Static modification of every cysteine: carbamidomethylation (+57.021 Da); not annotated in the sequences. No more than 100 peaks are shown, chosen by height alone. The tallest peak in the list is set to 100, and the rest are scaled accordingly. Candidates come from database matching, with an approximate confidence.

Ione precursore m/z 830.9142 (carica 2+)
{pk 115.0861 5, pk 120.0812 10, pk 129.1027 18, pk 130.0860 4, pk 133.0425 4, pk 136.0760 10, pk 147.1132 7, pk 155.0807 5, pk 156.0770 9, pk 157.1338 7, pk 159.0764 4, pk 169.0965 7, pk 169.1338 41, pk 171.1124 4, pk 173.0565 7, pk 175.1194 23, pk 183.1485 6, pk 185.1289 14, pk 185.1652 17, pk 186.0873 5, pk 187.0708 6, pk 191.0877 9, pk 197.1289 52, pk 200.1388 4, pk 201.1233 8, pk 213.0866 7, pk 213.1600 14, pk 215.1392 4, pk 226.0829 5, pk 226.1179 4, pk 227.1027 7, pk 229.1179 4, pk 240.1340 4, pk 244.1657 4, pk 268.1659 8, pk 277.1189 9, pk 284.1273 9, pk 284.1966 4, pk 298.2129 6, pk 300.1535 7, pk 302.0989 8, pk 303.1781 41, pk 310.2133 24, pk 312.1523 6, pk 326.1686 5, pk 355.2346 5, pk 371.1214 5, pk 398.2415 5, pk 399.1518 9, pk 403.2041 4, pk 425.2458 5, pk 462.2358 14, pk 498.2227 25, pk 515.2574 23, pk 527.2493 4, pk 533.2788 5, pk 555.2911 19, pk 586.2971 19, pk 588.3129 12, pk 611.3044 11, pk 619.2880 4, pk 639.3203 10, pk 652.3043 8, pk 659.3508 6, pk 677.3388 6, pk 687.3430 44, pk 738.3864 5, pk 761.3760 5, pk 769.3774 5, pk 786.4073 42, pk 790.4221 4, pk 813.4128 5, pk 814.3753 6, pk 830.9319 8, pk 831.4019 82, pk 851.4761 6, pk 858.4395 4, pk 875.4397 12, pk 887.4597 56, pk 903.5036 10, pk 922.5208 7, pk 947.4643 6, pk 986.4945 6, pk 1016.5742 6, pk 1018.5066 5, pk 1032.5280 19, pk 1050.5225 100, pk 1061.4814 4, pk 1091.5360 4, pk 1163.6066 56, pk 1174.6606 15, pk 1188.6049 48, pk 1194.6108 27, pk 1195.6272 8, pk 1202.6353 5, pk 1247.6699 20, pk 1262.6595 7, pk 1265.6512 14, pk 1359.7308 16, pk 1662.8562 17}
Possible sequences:
1. DGEPVIYTVTAPDGAR, probability 99%
Mods: none
Chemical formula: C72H113N19O26
Precursor mass error: +2.1 ppm
Residues the ladder does not order: D1-G2, P12-D13, G14-A15
Peak annotations: 175.1194 = y1; 303.1781 = y3; 515.2574 = y5; 586.2971 = y6; 687.3430 = y7; 786.4073 = y8; 887.4597 = y9; 1050.5225 = y10; 1163.6066 = y11; 1359.7308 = y13; 173.0565 = b2; 302.0989 = b3; 399.1518 = b4; 498.2227 = b5; 611.3044 = b6; 159.0764 = int GE-CO; 169.0965 = int AP; 169.1338 = int PV-CO; 185.1652 = int VI-CO; 187.0708 = int GE; 197.1289 = int PV; 201.1233 = int TV; 213.0866 = int PD; 213.1600 = int VI; 227.1027 = int EP; 284.1273 = int GEP; 310.2133 = int PVI; 136.0760 = Y immonium

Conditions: Source species: Streptomyces rimosus subsp. rimosus. Experimental condition: material: cells. For digestion, trypsin was used. Run on Q Exactive HF. Multiply charged fragments may be listed at their singly charged m/z, since the data were charge-deconvoluted.